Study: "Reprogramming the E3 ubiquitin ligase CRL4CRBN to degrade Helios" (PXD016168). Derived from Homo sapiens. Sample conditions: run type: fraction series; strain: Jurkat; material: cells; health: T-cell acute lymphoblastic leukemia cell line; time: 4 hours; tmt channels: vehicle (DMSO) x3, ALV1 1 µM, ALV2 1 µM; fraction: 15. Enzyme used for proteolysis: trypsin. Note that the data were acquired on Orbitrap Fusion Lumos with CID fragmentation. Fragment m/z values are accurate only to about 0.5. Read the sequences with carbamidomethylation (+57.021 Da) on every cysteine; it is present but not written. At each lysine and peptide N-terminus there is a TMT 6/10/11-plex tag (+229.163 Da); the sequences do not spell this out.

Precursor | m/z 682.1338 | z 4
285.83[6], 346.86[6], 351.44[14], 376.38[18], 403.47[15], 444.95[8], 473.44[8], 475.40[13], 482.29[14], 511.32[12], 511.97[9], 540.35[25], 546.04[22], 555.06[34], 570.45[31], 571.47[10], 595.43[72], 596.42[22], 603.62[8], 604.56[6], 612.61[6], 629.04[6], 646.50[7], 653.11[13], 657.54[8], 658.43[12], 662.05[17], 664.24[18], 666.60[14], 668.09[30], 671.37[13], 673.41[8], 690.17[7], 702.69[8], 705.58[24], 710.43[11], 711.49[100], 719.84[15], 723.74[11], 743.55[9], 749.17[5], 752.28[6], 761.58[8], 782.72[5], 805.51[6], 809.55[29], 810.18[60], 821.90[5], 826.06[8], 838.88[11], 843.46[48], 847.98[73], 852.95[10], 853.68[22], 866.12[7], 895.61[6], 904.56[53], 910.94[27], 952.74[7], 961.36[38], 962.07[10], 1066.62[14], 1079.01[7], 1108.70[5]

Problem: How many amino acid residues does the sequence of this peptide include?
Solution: It contains 20 residues.

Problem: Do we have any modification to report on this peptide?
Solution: Yes (oxidation on M16).

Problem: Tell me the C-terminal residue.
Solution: K, lysine.

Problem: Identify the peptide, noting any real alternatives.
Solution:
1) DHIPITDSPVVVQQHM[+15.9949]LPPK [very high, 99%]

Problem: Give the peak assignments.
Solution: 376.38: y1 | 473.44: y2 | 570.45: y3 | 285.83: y3++ | 612.61: y8++ | 662.05: y9++ | 711.49: y10++ | 809.55: y12++ | 540.35: y12+++ | 852.95: y13++ | 910.94: y14++ | 961.36: y15++ | 749.17: y18+++ | 482.29: b2 | 595.43: b3 | 346.86: b4++ | 805.51: b5 | 403.47: b5++ | 511.32: b7++ | 1108.70: b8 | 555.06: b8++ | 603.62: b9++ | 653.11: b10++ | 666.60: y4-NH3 | 571.47: y3 13C | 596.42: b3 13C

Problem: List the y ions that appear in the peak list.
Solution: y1, y2, y3, y8, y9, y10, y12, y13, y14, y15 and y18.

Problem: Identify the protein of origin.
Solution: Nuclear pore complex protein Nup155 (NUP155, O75694), residues 479 to 498.

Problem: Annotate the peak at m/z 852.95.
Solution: m/z 852.95 is assigned as y13++, that is, the last 13 residues (SPVVVQQHMLPPK), charge 2+.